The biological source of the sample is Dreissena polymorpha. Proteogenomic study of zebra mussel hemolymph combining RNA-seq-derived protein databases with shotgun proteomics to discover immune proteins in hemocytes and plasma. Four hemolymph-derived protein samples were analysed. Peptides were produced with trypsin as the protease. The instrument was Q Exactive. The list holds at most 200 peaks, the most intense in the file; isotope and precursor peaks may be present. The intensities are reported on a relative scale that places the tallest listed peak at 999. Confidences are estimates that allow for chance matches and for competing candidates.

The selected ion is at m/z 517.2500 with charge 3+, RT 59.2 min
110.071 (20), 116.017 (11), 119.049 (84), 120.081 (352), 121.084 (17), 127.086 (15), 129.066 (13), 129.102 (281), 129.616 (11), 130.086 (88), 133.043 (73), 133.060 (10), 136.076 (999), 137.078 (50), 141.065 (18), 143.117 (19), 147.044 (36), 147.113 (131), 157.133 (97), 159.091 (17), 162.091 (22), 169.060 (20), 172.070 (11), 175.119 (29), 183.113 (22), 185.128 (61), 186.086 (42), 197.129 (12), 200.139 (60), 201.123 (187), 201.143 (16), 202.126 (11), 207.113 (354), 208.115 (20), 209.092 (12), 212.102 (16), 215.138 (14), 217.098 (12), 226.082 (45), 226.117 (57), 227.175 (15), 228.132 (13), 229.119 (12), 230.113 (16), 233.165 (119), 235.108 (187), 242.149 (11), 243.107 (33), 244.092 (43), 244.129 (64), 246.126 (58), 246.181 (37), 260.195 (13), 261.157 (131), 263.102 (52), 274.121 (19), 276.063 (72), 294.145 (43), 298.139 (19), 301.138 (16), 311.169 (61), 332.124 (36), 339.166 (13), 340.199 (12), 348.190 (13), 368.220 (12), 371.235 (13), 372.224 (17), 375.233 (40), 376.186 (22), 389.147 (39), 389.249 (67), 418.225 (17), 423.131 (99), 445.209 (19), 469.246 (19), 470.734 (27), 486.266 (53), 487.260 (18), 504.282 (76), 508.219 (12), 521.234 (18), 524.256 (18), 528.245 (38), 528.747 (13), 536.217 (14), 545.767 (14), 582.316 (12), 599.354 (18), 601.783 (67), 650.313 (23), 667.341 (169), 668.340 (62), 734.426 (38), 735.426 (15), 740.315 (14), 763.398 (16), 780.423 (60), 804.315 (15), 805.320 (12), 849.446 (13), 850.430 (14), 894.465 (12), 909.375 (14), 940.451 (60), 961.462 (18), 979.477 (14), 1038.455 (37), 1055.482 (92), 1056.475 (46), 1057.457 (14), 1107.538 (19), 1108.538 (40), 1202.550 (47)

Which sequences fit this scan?
YALFDC[+57.0215]IYDKNK (99%)

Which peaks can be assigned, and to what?
- Imm-F, 120.081
- Imm-F iso1, 121.084
- y(1)-H2O, 129.102
- y(1)-NH3, 130.086
- Imm-C(cam), 133.043
- Imm-Y, 136.076
- Imm-Y iso1, 137.078
- y(1), 147.113
- int(AL-CO), 157.133
- int(AL), 185.128
- a(2), 207.113
- a(2) iso1, 208.115
- b(2)-H2O, 217.098
- b(2), 235.108
- y(2)-NH3, 244.129
- int(C[+57.0215]I-CO), 246.126
- y(2), 261.157
- int(FD), 263.102
- int(C[+57.0215]I), 274.121
- int(DC[+57.0215]), 276.063
- b(3), 348.190
- y(3)-NH3, 372.224
- int(LFD), 376.186
- int(DC[+57.0215]I), 389.147
- y(3), 389.249
- int(FDC[+57.0215]), 423.131
- y(7)^2, 470.734
- y(4)-H2O, 486.266
- y(4)-NH3, 487.260
- y(4), 504.282
- int(YDKN), 521.234
- y(8)^2, 528.245
- y(8)^2 iso1, 528.747
- int(LFDC[+57.0215]), 536.217
- y(9)^2, 601.783
- y(5)-NH3, 650.313
- y(5), 667.341
- y(5) iso1, 668.340
- y(6)-NH3, 763.398
- y(6), 780.423
- y(7), 940.451
- y(8)-NH3, 1038.455
- y(8), 1055.482
- y(9), 1202.550

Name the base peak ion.
The ion Imm-Y gives the peak at m/z 136.076; it corresponds to the immonium ion of tyrosine.